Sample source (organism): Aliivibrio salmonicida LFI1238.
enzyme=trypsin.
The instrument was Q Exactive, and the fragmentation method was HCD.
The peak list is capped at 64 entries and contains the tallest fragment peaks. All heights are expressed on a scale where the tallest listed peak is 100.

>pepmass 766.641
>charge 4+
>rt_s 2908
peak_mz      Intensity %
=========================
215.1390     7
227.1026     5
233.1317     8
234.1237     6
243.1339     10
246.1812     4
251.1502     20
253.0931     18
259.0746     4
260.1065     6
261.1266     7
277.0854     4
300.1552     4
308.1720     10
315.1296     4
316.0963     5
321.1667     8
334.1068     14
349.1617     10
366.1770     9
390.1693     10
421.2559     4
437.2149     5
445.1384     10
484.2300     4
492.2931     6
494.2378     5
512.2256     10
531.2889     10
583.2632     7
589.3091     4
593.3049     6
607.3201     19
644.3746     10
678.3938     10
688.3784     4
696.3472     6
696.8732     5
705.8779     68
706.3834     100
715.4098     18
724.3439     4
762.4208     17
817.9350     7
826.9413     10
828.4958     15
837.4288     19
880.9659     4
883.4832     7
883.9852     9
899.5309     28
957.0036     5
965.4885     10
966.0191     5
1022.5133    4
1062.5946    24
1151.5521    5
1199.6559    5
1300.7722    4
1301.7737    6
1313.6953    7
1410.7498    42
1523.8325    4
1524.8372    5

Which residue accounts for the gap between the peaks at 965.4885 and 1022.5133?
For a gap of 57.0248, the match is glycine (G), with residue mass 57.0215.

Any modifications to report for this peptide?
Yes - oxidation on M12.

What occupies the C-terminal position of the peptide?
R (arginine).

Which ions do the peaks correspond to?
215.14,int(IE-CO)
233.13,int(M[Oxidation]I-CO)
243.13,int(IE)
251.15,b2
259.07,int(EM[Oxidation]-H2O)
260.11,int(MQ)
261.13,int(M[Oxidation]I)
277.09,int(EM[Oxidation])
300.16,int(LAD)
308.17,b3
315.13,int(QGE)
316.10,int(GEM[Oxidation]-H2O)
334.11,int(GEM[Oxidation])
349.16,int(PGGH)
390.17,int(EM[Oxidation]I)
421.26,b4
492.29,b5
512.23,int(PGGHY)
531.29,y4
583.26,int(PGGHYA)
589.31,b6-H2O
607.32,b6
644.37,y5
678.39,a7
688.38,b7-H2O
696.87,y13-H2O++
705.88,y13++
706.38,b7
715.41,y6
762.42,y14++
817.94,y15-H2O++
826.94,y15++
828.50,y7
837.43,b8
883.48,y16++
883.99,y16++ isotope
899.53,y8
957.00,y17++
965.49,b9
1022.51,b10
1062.59,y9
1151.55,b11
1199.66,y10
1313.70,y12
1410.75,y13
1523.83,y14
1524.84,y14 isotope

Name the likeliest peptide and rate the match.
1. IHGLADVMQGEM[Oxidation]IELPGGHYALALNLER | 0.99

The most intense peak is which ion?
Identity of m/z 706.3834: b7 - the first 7 residues (IHGLADV), charge 1+.